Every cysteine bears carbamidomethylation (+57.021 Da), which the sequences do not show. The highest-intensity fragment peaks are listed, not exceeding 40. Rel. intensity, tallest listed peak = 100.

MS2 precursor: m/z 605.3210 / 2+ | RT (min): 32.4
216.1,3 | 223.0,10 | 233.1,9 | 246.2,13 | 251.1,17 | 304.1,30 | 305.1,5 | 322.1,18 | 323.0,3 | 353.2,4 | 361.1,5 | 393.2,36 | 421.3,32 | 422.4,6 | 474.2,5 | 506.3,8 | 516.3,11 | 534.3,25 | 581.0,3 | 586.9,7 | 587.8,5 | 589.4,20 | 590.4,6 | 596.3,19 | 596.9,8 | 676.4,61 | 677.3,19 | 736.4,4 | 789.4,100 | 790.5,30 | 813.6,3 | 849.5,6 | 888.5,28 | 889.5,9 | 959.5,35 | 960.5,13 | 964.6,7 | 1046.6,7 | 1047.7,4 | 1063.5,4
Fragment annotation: y7 789.4, y6 676.4, a4 393.2, y9 959.5, b4 421.3, b3-H2O 304.1, y7 isotope 790.5, y8 888.5, b5 534.3, y5 589.4, precursor-H2O++ 596.3, y6 isotope 677.3, b3 322.1, b2 251.1, y9 isotope 960.5, y2 246.2, b5-H2O 516.3, a2 223.0, y8 isotope 889.5, b2-H2O 233.1, a5 506.3, b9 964.6, y10 1046.6, y5 isotope 590.4, b4 isotope 422.4, b8 849.5, y3 361.1, y4 474.2, b7 736.4, y10 isotope 1047.7, b10 1063.5
Possible sequences:
1. YSAVISDIDVK: 99%
Chemical formula: C54H88N12O19 | Error: -1.2 ppm | Matched intensity: 94% | Protein match: Treble clef zinc finger domain-containing protein (Tb10.61.3110, Q388L7) | Organism: Trypanosoma brucei | Precursor neutral mass: 1208.627 Da

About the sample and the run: Species: Trypanosoma brucei brucei TREU927. Sample details: strain: TREU927; material: affinity-purified mitoribosomal small subunit assembly intermediate. Proteolytic enzyme: trypsin. Instrument of acquisition: LTQ Orbitrap Elite. Low-resolution MS/MS; allow 0.5 m/z on fragment masses.